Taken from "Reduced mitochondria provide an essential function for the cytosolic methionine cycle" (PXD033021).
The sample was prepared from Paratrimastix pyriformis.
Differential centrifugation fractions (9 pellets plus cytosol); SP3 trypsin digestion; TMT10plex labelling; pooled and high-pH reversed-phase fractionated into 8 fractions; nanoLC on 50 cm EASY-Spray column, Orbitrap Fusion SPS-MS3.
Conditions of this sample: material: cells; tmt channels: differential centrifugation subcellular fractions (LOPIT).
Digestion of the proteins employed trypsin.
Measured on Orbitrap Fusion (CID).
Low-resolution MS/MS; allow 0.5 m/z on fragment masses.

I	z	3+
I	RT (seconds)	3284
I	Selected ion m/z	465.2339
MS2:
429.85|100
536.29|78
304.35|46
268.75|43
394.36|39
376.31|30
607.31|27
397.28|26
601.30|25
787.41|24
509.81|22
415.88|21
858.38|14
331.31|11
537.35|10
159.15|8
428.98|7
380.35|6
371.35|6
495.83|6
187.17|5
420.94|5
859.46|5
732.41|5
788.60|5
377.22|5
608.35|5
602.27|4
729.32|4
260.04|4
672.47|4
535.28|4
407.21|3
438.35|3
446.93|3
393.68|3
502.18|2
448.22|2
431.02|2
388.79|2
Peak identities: imm. W 159.15; y2(2+) 268.75; y3(2+) 304.35; y1 376.31; y1+i 377.22; b7(2+) 394.36; y4(2+) 397.28; b8(2+) 429.85; y5(2+) 446.93; b5 502.18; b9(2+) 509.81; y2 536.29; y2+i 537.35; b6 601.30; b6+i 602.27; y3 607.31; y3+i 608.35; b7 787.41; b7+i 788.60; b8 858.38; b8+i 859.46
Interpretation: SHGGYVWAC[Carbamidomethyl]K[TMT6plex]
P(correct): 99%
Monoisotopic mass: 1392.6811 Da
Intensity explained: 84%
Backbone bonds with an ion: 5 of 9
From protein: Isocitrate dehydrogenase [NADP] (PAPYR_1538, A0ABQ8USP9)
Residues: 262-271
Organism: Paratrimastix pyriformis
Neutral mass: 1392.680 Da
Residues whose order the peaks leave open: S1-Y5